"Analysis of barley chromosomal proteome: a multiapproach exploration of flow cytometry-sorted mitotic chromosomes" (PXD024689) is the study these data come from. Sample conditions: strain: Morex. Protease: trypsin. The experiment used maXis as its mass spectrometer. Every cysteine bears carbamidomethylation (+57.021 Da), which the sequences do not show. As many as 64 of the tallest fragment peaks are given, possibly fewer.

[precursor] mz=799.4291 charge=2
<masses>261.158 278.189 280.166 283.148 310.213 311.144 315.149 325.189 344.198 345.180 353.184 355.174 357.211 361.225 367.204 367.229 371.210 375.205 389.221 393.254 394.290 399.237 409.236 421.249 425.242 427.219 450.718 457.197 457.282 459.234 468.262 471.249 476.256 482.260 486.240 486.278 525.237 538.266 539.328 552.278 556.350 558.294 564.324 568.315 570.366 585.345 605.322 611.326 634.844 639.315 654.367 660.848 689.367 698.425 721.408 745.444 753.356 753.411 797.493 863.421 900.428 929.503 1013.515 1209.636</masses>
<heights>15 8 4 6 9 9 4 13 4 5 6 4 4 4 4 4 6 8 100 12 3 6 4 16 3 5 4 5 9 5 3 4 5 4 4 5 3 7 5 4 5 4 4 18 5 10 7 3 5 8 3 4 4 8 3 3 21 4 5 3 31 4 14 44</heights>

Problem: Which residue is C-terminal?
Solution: R = arginine.

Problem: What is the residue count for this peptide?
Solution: Number of residues: 13.

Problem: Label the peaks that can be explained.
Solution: 375.205 -> y3 +EAR, 538.266 -> y4 +Y, 639.315 -> y5 +T, 753.356 -> y6 +N, 900.428 -> y7 +F, 450.718 -> y7²⁺, 1013.515 -> y8 +I, 1209.636 -> y10 +PV, 605.322 -> y10²⁺, 389.221 -> b3 +FLQ, 486.278 -> b4 +P, 585.345 -> b5 +V, 698.425 -> b6 +I, 371.210 -> b3-H2O, 468.262 -> b4-H2O, 568.315 -> b5-NH3, 361.225 -> a3, 310.213 -> int(PVI), 325.189 -> int(QPV), 457.282 -> int(PVIF), 476.256 -> int(IFNT)

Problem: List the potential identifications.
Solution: FLQPVIFNTYEAR, near certain

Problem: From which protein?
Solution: Patatin (LOC123404752, M0YXC5), residues 163 to 175.

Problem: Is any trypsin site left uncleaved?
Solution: Missed cleavages: none.

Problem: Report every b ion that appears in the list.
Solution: b3, b4, b5 and b6.